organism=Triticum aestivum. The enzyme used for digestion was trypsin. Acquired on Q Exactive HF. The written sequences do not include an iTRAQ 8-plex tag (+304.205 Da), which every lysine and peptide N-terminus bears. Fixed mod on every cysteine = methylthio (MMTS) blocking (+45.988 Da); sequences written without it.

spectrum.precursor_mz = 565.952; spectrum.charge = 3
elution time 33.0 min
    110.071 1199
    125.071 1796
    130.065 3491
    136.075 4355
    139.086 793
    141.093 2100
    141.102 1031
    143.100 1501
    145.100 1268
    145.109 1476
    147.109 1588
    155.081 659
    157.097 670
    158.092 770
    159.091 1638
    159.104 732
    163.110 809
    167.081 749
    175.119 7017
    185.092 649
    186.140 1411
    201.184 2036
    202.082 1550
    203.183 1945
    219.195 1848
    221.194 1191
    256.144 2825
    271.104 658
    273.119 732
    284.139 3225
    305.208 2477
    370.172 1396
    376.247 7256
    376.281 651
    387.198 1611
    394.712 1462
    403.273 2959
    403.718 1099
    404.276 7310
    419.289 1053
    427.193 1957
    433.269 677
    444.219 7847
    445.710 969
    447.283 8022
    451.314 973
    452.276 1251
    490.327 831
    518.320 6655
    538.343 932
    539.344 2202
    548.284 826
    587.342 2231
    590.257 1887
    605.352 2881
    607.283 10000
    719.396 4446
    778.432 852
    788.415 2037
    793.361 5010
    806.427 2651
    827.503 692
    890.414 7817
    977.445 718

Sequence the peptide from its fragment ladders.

A precursor at m/z 565.952 with charge 3+ means a neutral mass of 1694.834 Da.

From the C-terminus, the y series, with water plus one proton (19.018) as its origin:
y1 175.119: +156.101 = R
y3 387.198: +212.079 = a gap that fits D + P (order open)
y4 444.219: +57.021 = G
y5 607.283: +163.064 = Y
y6 793.361: +186.078 = W
y7 890.414: +97.053 = P
y8 977.445: +87.031 = S
Delta (MH+ - last y): 718.40 = an unread stretch

b ladder (N-terminus first), start = proton (1.007):
b1 376.247: +375.240 = A with the terminal +304.21
b2 447.283: +71.036 = A
b3 518.320: +71.037 = A
b4 605.352: +87.032 = S
b5 719.396: +114.044 = N
b6 806.427: +87.031 = S

These singly charged ions give only part of the sequence: AAASNSPWYG[212.079 Da]R.

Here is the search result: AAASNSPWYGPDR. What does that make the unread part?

PD accounts for the 212.079 gap (calc. 212.080).
Peptide mass: 1694.832 Da (calculated).

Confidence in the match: 99%
Ions assigned: y1 175.119 | y3 387.198 | y4 444.219 | y5 607.283 | y6 793.361 | y7 890.414 | y7 2+ 445.710 | y8 977.445 | b1 376.247 | b2 447.283 | b3 518.320 | b4 605.352 | b5 719.396 | b6 806.427 | y1-NH3 158.092 | y2-NH3 273.119 | y3-NH3 370.172 | y4-NH3 427.193 | y5-NH3 590.257 | b4-H2O 587.342 | b6-H2O 788.415 | a2 419.289 | a3 490.327 | a6 778.432 | int(GP) 155.081 | int(SP-CO) 157.097 | int(SP-H2O) 167.081 | int(SP) 185.092 | int(SN) 202.082 | int(PW-CO) 256.144 | int(PW) 284.139 | immonium Y 136.075 | immonium W 159.091